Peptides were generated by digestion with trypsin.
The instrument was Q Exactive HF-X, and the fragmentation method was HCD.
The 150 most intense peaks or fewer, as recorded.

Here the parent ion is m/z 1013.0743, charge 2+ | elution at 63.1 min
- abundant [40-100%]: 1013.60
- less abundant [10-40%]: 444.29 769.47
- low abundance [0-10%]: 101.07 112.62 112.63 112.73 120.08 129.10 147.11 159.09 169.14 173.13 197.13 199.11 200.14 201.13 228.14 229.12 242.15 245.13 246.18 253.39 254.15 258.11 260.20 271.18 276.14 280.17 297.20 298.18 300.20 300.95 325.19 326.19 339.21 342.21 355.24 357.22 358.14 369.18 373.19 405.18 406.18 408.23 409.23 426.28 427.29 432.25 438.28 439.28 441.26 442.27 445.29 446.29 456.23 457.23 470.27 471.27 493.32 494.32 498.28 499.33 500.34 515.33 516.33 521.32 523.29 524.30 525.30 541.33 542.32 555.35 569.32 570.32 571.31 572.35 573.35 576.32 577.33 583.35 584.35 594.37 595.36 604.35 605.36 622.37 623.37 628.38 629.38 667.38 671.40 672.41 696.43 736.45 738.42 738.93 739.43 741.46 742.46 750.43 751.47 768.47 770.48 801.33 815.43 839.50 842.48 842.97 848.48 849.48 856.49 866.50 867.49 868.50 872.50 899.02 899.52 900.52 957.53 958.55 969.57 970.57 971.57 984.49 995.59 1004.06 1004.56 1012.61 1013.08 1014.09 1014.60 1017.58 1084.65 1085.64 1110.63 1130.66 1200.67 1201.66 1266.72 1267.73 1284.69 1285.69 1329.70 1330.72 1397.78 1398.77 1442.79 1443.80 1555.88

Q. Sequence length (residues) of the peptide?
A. The peptide has 18 residues.

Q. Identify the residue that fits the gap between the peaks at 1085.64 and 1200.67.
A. The observed gap, 115.03, agrees with the residue mass of aspartate (D), 115.03.

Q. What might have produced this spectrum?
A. DILQIIEDKTDIPVGDLK [0.99]

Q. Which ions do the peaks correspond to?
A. 101.07 is imm. Q, 129.10 is y1-H2O, 147.11 is y1, 201.13 is a2, 229.12 is b2, 260.20 is y2, 342.21 is b3, 357.22 is y3-H2O, 432.25 is y4, 470.27 is b4, 471.27 is b4 isotope, 576.32 is b10-H2O++, 583.35 is b5, 584.35 is b5 isotope, 628.38 is y6, 629.38 is y6 isotope, 696.43 is b6, 741.46 is y7, 742.46 is y7 isotope, 842.48 is y15++, 856.49 is y8, 899.02 is y16++, 957.53 is y9, 1004.06 is prec-H2O++, 1004.56 is prec-H2O++ isotope, 1085.64 is y10, 1200.67 is y11, 1201.66 is y11 isotope, 1284.69 is b11, 1285.69 is b11 isotope, 1329.70 is y12, 1397.78 is b12, 1398.77 is b12 isotope, 1442.79 is y13, 1443.80 is y13 isotope, 1555.88 is y14

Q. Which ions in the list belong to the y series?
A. y1, y2, y4, y6, y7, y8, y9, y10, y11, y12, y13, y14, y15 and y16.

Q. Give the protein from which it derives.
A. ClpB protein (C122C_0485, A0ABM9V2D3, Leuconostoc gasicomitatum), residues 359 to 376; it is shared, with other genes numbering 1.